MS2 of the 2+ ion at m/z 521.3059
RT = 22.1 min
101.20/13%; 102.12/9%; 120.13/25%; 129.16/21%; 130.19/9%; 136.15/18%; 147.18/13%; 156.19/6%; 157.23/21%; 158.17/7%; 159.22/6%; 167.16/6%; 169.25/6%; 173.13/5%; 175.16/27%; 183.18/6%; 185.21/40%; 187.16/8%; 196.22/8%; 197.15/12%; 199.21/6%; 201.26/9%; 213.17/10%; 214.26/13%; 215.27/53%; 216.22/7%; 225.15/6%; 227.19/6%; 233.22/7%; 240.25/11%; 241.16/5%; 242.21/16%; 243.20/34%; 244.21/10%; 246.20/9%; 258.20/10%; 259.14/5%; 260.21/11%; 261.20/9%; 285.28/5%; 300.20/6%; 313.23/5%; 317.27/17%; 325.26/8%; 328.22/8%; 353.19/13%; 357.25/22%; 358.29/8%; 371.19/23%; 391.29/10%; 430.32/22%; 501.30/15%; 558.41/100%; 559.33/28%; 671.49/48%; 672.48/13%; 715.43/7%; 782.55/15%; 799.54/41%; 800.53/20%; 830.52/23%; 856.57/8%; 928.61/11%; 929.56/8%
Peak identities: y1 +R 175.16; y2 +A 246.20; y3 +A 317.27; y4 +L 430.32; y5 +A 501.30; y6 +G 558.41; y7 +L 671.49; y8 +Q 799.54; y9 +E 928.61; b2 +LE 243.20; b3 +Q 371.19; y1-18 157.23; y3-17 300.20; y8-17 782.55; b2-18 225.15; b3-18 353.19; a2 215.27; y6 M+1 559.33; y7 M+1 672.48; y8 M+1 800.53; y9 M+1 929.56
Proposed peptide: LEQLGALAAR - 99%
Calculated mass: 1040.5978 Da; Precursor error: -0.6 ppm; Cleavages seen: 9 of 9; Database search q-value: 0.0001; Protein match: Spectrin alpha chain isoform X1 (551291, A0A7M7IGA1); Residues: 1924-1933; Species: Apis mellifera; Observed mass: 1040.597 Da; Order not fixed by the main ion series: none

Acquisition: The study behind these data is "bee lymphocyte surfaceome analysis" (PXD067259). In terms of species, the sample is from Apis mellifera. Enzyme used for proteolysis: trypsin. Fragment spectra were generated by HCD and measured on Orbitrap Exploris 240. Fragment m/z values are accurate only to about 0.5.